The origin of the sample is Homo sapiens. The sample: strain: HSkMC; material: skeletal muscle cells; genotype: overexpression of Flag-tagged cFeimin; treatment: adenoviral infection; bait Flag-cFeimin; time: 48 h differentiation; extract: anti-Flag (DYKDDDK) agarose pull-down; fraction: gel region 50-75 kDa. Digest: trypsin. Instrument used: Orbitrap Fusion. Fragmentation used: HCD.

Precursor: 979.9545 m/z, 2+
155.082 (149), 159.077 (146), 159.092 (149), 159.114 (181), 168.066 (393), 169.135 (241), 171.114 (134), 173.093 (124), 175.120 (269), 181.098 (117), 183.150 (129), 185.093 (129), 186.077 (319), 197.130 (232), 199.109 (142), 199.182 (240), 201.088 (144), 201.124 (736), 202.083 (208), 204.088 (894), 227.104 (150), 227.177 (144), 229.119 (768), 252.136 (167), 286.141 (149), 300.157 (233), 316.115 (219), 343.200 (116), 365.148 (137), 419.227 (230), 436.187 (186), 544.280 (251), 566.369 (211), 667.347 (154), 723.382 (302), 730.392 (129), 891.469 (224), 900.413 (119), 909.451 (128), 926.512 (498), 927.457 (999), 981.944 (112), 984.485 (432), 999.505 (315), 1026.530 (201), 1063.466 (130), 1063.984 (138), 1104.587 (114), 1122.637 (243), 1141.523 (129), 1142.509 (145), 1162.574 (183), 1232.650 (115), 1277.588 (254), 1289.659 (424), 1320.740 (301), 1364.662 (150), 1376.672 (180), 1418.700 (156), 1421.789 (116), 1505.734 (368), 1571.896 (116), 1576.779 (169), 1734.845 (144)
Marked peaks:
175.120 → y1
999.505 → y8
1162.574 → y9
1277.588 → y10
1376.672 → y11
202.083 → b2
365.148 → b3
436.187 → b4
1505.734 → y12-H2O
1576.779 → y13-H2O
159.092 → W immonium
Likeliest peptide: (cam)-SGYAFVDYPDQNWAIR (likely)
Precursor neutral mass: 1957.894 Da